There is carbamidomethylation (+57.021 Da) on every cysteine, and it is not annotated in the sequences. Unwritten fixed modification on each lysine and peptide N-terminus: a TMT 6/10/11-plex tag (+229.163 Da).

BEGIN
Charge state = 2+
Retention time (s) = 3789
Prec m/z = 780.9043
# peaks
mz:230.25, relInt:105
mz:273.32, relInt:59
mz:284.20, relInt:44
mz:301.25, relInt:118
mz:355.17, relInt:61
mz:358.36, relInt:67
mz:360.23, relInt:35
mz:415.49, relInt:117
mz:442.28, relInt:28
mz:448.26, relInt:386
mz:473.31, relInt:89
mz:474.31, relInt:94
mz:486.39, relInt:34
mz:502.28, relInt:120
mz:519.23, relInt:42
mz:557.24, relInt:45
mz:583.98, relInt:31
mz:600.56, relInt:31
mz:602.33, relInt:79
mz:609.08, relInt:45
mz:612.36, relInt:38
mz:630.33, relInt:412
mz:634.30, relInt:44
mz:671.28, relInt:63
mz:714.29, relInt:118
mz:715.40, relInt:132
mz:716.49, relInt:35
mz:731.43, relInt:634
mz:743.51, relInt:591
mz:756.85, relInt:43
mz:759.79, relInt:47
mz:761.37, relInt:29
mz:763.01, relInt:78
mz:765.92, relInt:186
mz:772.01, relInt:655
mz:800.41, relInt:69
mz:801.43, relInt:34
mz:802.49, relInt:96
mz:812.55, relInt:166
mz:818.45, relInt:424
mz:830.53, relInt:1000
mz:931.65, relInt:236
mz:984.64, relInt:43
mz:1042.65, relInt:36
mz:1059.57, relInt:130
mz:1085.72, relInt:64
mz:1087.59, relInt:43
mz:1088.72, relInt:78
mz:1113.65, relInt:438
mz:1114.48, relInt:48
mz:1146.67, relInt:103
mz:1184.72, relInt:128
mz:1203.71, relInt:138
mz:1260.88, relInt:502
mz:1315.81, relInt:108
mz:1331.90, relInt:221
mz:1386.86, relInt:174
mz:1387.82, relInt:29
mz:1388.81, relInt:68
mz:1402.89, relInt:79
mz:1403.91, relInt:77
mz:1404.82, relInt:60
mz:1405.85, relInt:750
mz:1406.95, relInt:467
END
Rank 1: AGGSQLSPGEAMAR
Probability: 99%
Precursor error: +0.7 ppm | Bonds covered: 13 of 13 | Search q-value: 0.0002 | From protein: Ubiquitinconjugating enzyme subfamily protein (PAPYR_6789, A0ABQ8UK41) | Protein positions: 927-940 | Species: Paratrimastix pyriformis | Precursor neutral mass: 1559.794 Da
Annotated peaks:
- 273.32: a1
- 301.25: b1
- 358.36: b2
- 360.23: y3-NH3
- 415.49: b3
- 448.26: y4
- 474.31: a4
- 502.28: b4
- 612.36: b5-H2O
- 630.33: b5
- 634.30: y6
- 714.29: y7-NH3
- 715.40: a6
- 731.43: y7
- 743.51: b6
- 772.01: p-H2O++
- 800.41: y8-H2O
- 802.49: a7
- 812.55: b7-H2O
- 818.45: y8
- 830.53: b7
- 931.65: y9
- 984.64: b9
- 1042.65: y10-NH3
- 1059.57: y10
- 1085.72: a10
- 1113.65: b10
- 1114.48: b10 iso1
- 1146.67: y11
- 1184.72: b11
- 1203.71: y12
- 1260.88: y13
- 1315.81: b12
- 1386.86: b13
- 1387.82: b13 iso1

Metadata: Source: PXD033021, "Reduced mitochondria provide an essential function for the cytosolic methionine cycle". This one is from Paratrimastix pyriformis. Recorded for this sample: material: cells; tmt channels: differential centrifugation subcellular fractions (LOPIT). Digestion enzyme: trypsin. These are CID spectra acquired on Orbitrap Fusion. Expect fragment mass errors of up to 0.5 m/z.